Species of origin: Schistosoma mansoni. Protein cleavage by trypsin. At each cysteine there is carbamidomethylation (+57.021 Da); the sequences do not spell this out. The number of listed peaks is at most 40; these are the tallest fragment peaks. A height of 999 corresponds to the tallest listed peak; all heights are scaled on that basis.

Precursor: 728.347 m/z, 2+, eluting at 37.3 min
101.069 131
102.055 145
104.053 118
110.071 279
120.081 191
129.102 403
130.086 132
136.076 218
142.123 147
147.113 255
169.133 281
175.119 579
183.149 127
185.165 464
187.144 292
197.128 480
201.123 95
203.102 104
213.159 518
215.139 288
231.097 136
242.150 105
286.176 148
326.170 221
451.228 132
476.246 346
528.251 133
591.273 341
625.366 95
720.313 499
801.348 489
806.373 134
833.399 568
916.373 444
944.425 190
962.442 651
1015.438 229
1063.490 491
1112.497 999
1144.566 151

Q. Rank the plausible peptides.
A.
- VLMPVDGSEHSER (confidence 0.99)

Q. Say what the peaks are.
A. y1 +R = 175.119 | y4 +HSE = 528.251 | y7 +GSE = 801.348 | y8 +D = 916.373 | y9 +V = 1015.438 | y10 +P = 1112.497 | b2 +VL = 213.159 | a2 = 185.165 | imm E = 102.055 | imm M = 104.053 | imm H = 110.071

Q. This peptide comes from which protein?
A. Universal stress protein G, putative (G4LZI3), residues 31 to 43.

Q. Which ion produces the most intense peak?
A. The ion observed at m/z 1112.497 is y10. It represents the last 10 residues (PVDGSEHSER), charge 1+.